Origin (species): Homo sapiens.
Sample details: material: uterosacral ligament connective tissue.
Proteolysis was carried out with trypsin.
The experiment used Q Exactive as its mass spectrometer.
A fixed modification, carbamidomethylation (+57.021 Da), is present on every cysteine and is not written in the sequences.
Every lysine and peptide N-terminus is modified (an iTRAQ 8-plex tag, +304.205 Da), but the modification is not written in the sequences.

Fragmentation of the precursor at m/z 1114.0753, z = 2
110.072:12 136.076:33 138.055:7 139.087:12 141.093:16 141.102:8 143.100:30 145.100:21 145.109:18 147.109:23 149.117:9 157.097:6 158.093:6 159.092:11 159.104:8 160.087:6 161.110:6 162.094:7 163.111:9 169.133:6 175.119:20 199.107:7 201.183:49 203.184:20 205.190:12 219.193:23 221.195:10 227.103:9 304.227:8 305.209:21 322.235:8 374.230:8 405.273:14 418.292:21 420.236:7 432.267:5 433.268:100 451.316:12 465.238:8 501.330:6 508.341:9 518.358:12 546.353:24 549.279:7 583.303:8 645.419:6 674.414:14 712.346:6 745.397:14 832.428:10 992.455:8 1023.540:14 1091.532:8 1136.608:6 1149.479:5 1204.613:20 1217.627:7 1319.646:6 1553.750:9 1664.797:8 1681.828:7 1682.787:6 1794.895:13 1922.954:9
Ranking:
1. QIQSFDIVCSPVWTSR 99%
Modified residues: only the fixed ones | Precursor error: -2.2 ppm | Explained intensity: 39% | Organism: Homo sapiens | Specificity: one end was not made by the enzyme
Peak labels: {"y1-NH3": 158.093, "imm. W": 159.092, "y1": 175.119, "a1": 405.273, "b1": 433.268, "a2": 518.358, "b2": 546.353, "y4": 549.279, "b3": 674.414, "y6": 745.397, "y7": 832.428, "y8": 992.455, "b6": 1023.540, "y9": 1091.532, "b7": 1136.608, "y10": 1204.613, "y11": 1319.646, "y13": 1553.750, "y14-NH3": 1664.797, "y14": 1681.828, "y15": 1794.895}